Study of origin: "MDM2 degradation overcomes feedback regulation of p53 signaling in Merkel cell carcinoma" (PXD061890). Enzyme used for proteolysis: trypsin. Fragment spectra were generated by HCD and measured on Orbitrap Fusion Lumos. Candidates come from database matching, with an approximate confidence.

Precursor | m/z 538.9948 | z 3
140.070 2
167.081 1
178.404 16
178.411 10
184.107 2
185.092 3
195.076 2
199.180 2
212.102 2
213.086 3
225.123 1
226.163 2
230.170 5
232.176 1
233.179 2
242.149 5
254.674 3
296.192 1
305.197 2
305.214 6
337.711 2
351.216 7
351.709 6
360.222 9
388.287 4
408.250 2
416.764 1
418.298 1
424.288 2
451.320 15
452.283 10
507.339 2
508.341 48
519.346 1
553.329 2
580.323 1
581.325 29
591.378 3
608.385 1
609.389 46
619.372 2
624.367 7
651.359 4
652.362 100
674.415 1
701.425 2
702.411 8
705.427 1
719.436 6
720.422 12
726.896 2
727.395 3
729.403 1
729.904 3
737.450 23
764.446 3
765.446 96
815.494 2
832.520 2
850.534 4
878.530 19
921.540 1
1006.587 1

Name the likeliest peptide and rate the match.
[+304.2071]-FEALLQTGK[+304.2071] - 99%

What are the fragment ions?
451.32 is y1+; 226.16 is y1++; 508.34 is y2+; 254.67 is y2++; 609.39 is y3+; 305.20 is y3++; 737.45 is y4+; 850.53 is y5+; 452.28 is b1+; 581.33 is b2+; 652.36 is b3+; 765.45 is b4+; 878.53 is b5+; 1006.59 is b6+; 591.38 is y3-H2O+; 296.19 is y3-H2O++; 719.44 is y4-H2O+; 720.42 is y4-NH3+; 360.22 is y4-H2O++; 832.52 is y5-H2O+; 416.76 is y5-H2O++; 424.29 is a1+; 553.33 is a2+; 624.37 is a3+; 242.15 is internal-LQ; 305.21 is intact tag

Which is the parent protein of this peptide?
Interleukin-1 receptor-associated kinase 4 (IRAK4, Q9NWZ3), residues 56 to 64.